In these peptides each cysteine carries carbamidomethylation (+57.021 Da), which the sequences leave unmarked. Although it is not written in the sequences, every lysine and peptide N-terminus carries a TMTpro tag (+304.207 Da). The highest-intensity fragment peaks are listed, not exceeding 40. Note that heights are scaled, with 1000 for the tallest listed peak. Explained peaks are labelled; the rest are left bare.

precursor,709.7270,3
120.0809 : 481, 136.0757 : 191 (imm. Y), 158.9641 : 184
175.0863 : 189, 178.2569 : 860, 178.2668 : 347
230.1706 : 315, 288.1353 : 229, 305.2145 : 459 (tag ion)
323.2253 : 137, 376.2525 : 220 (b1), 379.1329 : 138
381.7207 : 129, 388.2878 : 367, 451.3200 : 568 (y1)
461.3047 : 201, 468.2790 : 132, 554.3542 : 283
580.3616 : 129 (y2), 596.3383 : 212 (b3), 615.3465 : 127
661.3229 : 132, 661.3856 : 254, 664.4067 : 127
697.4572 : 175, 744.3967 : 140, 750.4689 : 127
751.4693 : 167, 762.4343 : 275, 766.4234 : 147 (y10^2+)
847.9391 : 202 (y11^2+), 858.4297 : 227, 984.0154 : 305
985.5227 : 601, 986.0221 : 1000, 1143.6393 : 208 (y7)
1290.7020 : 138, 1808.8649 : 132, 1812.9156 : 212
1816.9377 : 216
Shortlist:
#1 AGYPQYVSEILEK and a sodium ion in place of a proton (+21.982 Da), position not fixed by the fragments	90%
Taxon: Mus musculus | Precursor neutral mass: 2126.159 Da

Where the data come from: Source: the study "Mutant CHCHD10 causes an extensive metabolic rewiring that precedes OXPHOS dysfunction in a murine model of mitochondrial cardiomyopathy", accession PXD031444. The sample was sourced from Mus musculus. Conditions of this sample: material: heart. The proteins had been digested by trypsin. Note that the data were acquired on Orbitrap Fusion Lumos with HCD fragmentation.